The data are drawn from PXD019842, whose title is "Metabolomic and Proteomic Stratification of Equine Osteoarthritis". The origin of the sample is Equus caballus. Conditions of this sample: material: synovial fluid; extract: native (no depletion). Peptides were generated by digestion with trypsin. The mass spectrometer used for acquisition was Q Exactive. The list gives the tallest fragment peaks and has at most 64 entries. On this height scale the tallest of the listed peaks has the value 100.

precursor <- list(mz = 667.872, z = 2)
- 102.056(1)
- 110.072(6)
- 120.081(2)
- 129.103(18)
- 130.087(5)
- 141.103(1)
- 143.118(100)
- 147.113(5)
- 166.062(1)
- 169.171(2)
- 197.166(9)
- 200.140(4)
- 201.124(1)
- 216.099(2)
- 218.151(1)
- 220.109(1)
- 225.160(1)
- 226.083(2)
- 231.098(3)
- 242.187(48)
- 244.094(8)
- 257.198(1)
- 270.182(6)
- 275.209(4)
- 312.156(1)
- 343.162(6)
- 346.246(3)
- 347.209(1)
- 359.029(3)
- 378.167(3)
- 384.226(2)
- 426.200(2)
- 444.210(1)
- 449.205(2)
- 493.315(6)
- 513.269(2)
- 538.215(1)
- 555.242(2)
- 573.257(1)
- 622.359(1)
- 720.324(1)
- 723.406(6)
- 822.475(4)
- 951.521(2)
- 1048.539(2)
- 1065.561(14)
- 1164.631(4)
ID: (cam)-LVNEVTEFAKK (fairly confident)
PTMs: carbamidomethylation on the N-terminus
Monoisotopic mass: 1333.7242 Da
Share of listed intensity explained: 89%
From protein: Albumin (ALB, P35747)
Species: Equus caballus
Observed mass: 1333.729 Da
Stretches of unproven order: none
Peak assignments: y1 at 147.113, y2 at 275.209, y3 at 346.246, y4 at 493.315, y5 at 622.359, y6 at 723.406, y7 at 822.475, y8 at 951.521, y9 at 1065.561, y10 at 1164.631, b2 at 270.182, b3 at 384.226, b4 at 513.269, y1-H2O at 129.103, y1-NH3 at 130.087, y2-H2O at 257.198, y9-NH3 at 1048.539, a1 at 143.118, a2 at 242.187, AK internal at 200.140, VT internal at 201.124, NE-CO internal at 216.099, NE-H2O internal at 226.083, TE internal at 231.098, NE internal at 244.094, VNE internal at 343.162, FAK internal at 347.209, TEF internal at 378.167, NEVT internal at 444.210, TEFA internal at 449.205, imm(E) at 102.056, imm(F) at 120.081